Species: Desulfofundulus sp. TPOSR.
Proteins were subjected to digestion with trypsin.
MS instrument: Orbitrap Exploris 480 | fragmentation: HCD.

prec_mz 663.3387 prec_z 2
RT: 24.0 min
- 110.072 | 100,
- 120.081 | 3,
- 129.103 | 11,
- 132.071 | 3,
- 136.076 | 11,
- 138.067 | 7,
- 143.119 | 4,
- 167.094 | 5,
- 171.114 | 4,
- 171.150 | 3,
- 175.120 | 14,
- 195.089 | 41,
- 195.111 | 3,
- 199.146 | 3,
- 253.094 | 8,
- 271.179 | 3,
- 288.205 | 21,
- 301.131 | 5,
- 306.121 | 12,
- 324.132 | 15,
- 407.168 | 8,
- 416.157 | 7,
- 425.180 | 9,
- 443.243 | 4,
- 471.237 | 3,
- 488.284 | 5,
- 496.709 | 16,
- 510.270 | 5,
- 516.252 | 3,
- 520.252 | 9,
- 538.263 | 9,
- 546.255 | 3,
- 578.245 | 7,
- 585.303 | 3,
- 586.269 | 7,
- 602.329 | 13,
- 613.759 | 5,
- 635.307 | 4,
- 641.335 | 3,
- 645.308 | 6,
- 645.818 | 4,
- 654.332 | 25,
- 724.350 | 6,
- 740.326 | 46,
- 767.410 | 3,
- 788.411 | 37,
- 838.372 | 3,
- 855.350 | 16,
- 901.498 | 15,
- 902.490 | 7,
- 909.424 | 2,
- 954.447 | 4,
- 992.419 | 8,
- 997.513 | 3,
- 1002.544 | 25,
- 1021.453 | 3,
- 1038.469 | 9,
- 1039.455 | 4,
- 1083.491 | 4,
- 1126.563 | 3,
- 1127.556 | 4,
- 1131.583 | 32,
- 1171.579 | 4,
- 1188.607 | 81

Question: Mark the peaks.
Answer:
y1: 175.120
y2: 288.205
y4: 488.284
y5: 602.329
y6: 788.411
y7: 901.498
y8: 1002.544
y9: 1131.583
y10: 1188.607
b2: 195.089
b3: 324.132
b4: 425.180
b5: 538.263
b6: 724.350
b8: 909.424
b9: 1038.469
y2-NH3: 271.179
y5-NH3: 585.303
y10-NH3: 1171.579
b3-H2O: 306.121
b4-H2O: 407.168
b5-H2O: 520.252
b9-NH3: 1021.453
a2: 167.094
a5: 510.270
p-H2O++: 654.332
internal WN: 301.131
immonium H: 110.072

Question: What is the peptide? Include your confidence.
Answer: HGETIWNAELR
Probability correct: 0.99

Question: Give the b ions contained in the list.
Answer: b2, b3, b4, b5, b6, b8 and b9.

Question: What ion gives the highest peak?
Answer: The peak at m/z 110.072 is assigned to immonium H, which represents the immonium ion of histidine.